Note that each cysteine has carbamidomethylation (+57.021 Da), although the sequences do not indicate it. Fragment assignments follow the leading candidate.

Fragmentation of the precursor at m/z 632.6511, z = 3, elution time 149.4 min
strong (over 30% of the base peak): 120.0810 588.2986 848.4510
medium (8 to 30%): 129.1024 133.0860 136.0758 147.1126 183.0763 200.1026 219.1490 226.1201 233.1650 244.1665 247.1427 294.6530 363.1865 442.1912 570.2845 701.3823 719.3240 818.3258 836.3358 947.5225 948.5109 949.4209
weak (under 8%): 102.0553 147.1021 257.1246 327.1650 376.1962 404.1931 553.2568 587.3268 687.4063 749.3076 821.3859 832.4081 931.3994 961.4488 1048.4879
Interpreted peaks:
147.1126	y1 +K
363.1865	y3 +TD
588.2986	y5 +PQ
294.6530	y5^2
701.3823	y6 +L
848.4510	y7 +F
947.5225	y8 +V
200.1026	b2 +AQ
257.1246	b3 +G
404.1931	b4 +F
749.3076	b7 +TED
836.3358	b8 +S
949.4209	b9 +I
1048.4879	b10 +V
129.1024	y1-18
570.2845	y5-18
183.0763	b2-17
818.3258	b8-18
376.1962	a4
219.1490	VF-28 internal
226.1201	PQ internal
247.1427	VF internal
327.1650	PQT internal
442.1912	PQTD internal
102.0553	imm(E)
120.0810	imm(F)
Candidates, best first:
1) AQGFTEDSIVFLPQTDK (0.99)
Mods: none
Monoisotopic mass: 1894.9313 Da
Mass error: +0.1 ppm
Matched intensity: 80%
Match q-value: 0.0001
Precursor neutral mass: 1894.931 Da

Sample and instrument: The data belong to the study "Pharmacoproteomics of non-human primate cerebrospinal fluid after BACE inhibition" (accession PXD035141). The sample analysed here came from Macaca mulatta. CSF (50 µL) digested with LysC and trypsin by FASP, desalted on C18 STAGE tips. 1 µg peptides on EASY-nLC 1000, 50 cm C18 column, 270 min gradient, Q Exactive, top 10 fragmentation, label-free quantification. Sample conditions: material: cerebrospinal fluid. Digestion was done with trypsin. Fragmentation by HCD; spectra measured on Q Exactive.